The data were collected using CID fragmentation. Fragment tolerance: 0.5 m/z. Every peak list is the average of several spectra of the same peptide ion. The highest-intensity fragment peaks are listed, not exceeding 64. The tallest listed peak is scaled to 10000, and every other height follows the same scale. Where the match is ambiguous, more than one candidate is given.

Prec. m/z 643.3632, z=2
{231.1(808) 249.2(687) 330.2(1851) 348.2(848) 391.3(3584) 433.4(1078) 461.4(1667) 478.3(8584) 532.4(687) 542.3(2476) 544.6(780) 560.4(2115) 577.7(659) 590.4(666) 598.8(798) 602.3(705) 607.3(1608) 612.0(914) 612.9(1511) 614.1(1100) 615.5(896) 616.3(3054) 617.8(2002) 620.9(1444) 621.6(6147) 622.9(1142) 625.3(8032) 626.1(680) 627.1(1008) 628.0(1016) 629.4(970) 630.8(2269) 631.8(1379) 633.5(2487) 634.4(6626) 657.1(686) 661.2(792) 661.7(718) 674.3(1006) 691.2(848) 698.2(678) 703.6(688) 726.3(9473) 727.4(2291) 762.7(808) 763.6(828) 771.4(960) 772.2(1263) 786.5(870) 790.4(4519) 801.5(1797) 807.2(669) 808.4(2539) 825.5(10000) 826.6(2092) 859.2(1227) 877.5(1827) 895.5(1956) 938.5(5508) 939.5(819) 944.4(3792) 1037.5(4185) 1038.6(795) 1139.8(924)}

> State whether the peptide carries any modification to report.
No, none.

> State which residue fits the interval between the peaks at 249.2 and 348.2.
Observed 99.0, residue mass 99.1, matched to valine (V).

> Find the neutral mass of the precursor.
Take the m/z, subtract 1.00728, multiply what remains by 2, and you get 1284.712 Da.

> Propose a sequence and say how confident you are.
- FTVIVTFSPFK | 99%

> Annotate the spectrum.
231.1 = b2-H2O, 249.2 = b2, 330.2 = b3-H2O, 348.2 = b3, 391.3 = y3, 478.3 = y4, 532.4 = a5, 542.3 = b5-H2O, 560.4 = b5, 607.3 = y5-H2O, 625.3 = y5, 634.4 = precursor-H2O++, 726.3 = y6, 727.4 = y6 M+1, 790.4 = b7-H2O, 808.4 = b7 or y7-NH3, 825.5 = y7, 826.6 = y7 M+1, 877.5 = b8-H2O, 895.5 = b8, 938.5 = y8, 939.5 = y8 M+1, 1037.5 = y9, 1038.6 = y9 M+1

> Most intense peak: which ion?
m/z 825.5 is due to y7, that is, the last 7 residues (VTFSPFK), charge 1+.

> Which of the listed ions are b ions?
b2, b3, b5 and b8.

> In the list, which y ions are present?
y3, y4, y5, y6, y7, y8 and y9.